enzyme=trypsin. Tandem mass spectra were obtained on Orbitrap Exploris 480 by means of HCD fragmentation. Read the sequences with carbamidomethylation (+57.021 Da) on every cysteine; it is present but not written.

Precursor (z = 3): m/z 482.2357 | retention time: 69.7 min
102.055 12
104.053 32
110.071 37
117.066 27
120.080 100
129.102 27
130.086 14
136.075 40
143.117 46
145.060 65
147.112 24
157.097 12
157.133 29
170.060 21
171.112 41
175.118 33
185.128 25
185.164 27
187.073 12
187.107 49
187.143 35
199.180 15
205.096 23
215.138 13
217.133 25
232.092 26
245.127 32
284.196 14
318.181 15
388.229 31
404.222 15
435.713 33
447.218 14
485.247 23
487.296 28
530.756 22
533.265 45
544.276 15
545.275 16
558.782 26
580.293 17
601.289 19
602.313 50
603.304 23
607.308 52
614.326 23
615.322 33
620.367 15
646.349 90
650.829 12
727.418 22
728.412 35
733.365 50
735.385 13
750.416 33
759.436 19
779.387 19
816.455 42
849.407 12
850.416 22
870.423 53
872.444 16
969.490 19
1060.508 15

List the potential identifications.
SGSPFVHMDVGGVR
Confidence: very high

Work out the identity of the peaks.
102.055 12 ?
104.053 32 imm. M
110.071 37 imm. H
117.066 27 a2
120.080 100 imm. F
129.102 27 ?
130.086 14 ?
136.075 40 ?
143.117 46 ?
145.060 65 b2
147.112 24 ?
157.097 12 ?
157.133 29 ?
170.060 21 ?
171.112 41 ?
175.118 33 y1
185.128 25 ?
185.164 27 ?
187.073 12 ?
187.107 49 ?
187.143 35 ?
199.180 15 ?
205.096 23 ?
215.138 13 ?
217.133 25 ?
232.092 26 b3
245.127 32 ?
284.196 14 ?
318.181 15 ?
388.229 31 y4
404.222 15 ?
435.713 33 y8++
447.218 14 ?
485.247 23 y9++
487.296 28 y5
530.756 22 ?
533.265 45 ?
544.276 15 ?
545.275 16 ?
558.782 26 y10++
580.293 17 ?
601.289 19 ?
602.313 50 ?
603.304 23 ?
607.308 52 y11++
614.326 23 ?
615.322 33 ?
620.367 15 ?
646.349 90 ?
650.829 12 y12++
727.418 22 ?
728.412 35 ?
733.365 50 y7
735.385 13 ?
750.416 33 ?
759.436 19 ?
779.387 19 ?
816.455 42 ?
849.407 12 ?
850.416 22 ?
870.423 53 y8
872.444 16 ?
969.490 19 y9
1060.508 15 ?
Probable co-eluting peptide: FGILEQTR (2+), giving b2 205.096, b3 318.181, y3 404.222, y4 533.265, y5 646.349, y6 759.436, y7 816.455